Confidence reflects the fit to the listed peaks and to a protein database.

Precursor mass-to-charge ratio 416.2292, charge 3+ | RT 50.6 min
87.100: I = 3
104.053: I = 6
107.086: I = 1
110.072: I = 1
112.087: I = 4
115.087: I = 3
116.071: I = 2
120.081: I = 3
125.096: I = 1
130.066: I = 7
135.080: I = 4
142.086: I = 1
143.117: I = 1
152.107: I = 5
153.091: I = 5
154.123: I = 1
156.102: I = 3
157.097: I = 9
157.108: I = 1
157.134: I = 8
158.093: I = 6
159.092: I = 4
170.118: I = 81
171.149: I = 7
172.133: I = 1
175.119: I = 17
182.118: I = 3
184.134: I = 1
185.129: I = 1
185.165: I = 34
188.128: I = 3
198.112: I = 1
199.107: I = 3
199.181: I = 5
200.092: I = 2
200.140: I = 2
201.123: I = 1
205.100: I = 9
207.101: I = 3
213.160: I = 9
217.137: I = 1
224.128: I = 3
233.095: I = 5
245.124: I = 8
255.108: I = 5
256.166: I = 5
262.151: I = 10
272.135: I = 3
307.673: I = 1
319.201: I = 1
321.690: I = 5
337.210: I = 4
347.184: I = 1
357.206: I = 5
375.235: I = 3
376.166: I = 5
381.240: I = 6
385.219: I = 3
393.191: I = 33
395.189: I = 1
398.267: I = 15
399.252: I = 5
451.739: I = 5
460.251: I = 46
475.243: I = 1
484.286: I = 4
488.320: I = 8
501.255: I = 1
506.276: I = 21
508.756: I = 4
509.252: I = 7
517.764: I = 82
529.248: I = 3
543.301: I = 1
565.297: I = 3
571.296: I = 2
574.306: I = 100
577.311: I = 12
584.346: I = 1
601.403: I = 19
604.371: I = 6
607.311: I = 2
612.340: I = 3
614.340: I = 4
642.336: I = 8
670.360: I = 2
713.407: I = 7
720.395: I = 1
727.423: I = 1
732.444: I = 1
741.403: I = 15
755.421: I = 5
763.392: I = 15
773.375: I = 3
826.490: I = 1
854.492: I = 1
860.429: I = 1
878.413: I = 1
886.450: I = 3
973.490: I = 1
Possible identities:
1) VLDRWAIMSR | 99%
Theoretical neutral mass: 1245.6652 Da | Precursor error: +0.4 ppm | Matched intensity: 60% | Protein match: Zinc finger protein basonuclin-2 (BNC2, Q6ZN30) | Protein positions: 229-238 | Measured neutral mass: 1245.666 Da
Fragment annotation: 104.053 = imm(M), 112.087 = imm(R-NH3), 157.108 = y1-H2O, 157.134 = internal AI-CO, 158.093 = y1-NH3, 159.092 = imm(W), 175.119 = y1, 185.129 = internal AI, 185.165 = a2, 213.160 = b2, 245.124 = y2-NH3, 262.151 = y2, 272.135 = internal DR, 376.166 = y3-NH3, 385.219 = internal LDR, 393.191 = y3, 451.739 = y7-NH3++, 460.251 = y7++, 484.286 = b4, 506.276 = y4, 508.756 = y8-H2O++, 509.252 = y8-NH3++, 517.764 = y8++, 565.297 = y9-H2O++, 571.296 = internal LDRW, 574.306 = y9++, 577.311 = y5, 713.407 = a6, 741.403 = b6, 763.392 = y6, 826.490 = a7, 854.492 = b7

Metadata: Organism(s): Homo sapiens. Experimental condition: strain: U2OS; treatment: hydroxyurea; time: 24 h; extract: His10-SUMO-2 conjugate purification (denaturing). Enzymatic digestion was performed using trypsin. Ions fragmented via HCD.